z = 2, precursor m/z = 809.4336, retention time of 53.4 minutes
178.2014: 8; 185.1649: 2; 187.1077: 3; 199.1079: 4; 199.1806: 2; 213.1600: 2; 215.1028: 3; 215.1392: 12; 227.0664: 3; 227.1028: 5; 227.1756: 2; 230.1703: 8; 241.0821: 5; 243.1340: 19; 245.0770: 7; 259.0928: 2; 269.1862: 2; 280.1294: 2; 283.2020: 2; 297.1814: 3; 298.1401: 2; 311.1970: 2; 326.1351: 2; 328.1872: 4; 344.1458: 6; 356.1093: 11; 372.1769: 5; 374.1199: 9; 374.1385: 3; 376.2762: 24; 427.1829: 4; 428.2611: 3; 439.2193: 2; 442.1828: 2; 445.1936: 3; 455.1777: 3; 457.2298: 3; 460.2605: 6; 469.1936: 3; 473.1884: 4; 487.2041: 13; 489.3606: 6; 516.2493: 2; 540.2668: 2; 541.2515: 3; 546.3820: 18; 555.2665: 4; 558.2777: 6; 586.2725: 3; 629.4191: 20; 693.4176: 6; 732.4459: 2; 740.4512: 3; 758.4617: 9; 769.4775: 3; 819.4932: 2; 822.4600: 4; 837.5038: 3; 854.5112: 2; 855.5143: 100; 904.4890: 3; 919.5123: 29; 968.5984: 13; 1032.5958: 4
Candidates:
#1 LEEDVLPEM(ox)GIK(tmt): 99%
Chemical formula: C68[13C]4H121N14[15N]O24S
Mass error: -0.5 ppm
Share of listed intensity explained: 78%
Bond coverage: 10 of 11
Organism: Mus musculus
Order not shown by the fragments: L1-E2
What each peak is:
855.5143	y6-CH4SO
919.5123	y6
376.2762	y1
629.4191	y4-CH4SO
243.1340	b2
546.3820	y3
968.5984	y7-CH4SO
487.2041	b4
215.1392	a2
356.1093	int EED-H2O
758.4617	y5-CH4SO
374.1199	int EED
230.1703	cleaved tag
693.4176	y4
344.1458	int EDV
460.2605	y6²⁺
558.2777	a5
489.3606	y2
372.1769	b3
1032.5958	y7
822.4600	y5
328.1872	int DVL
473.1884	int EEDV
457.2298	int EDVL
428.2611	y6-CH4SO²⁺
374.1385	int PEM(ox)
586.2725	b5
469.1936	b4-H2O
326.1351	int EDV-H2O

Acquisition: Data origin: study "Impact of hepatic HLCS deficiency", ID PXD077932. organism=Mus musculus. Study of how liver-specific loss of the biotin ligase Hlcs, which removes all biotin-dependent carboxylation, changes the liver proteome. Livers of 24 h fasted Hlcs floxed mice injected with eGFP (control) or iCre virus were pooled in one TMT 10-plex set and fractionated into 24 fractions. Recorded for this sample: run type: fraction series; material: liver; genotype: Hlcs floxed; time: 24 h fasted; tmt mix: eGFP-injected control and iCre-injected Hlcs liver knockout; fraction: 5. Proteolysis: trypsin. The spectra come from Orbitrap Fusion Lumos, and fragmentation was by HCD.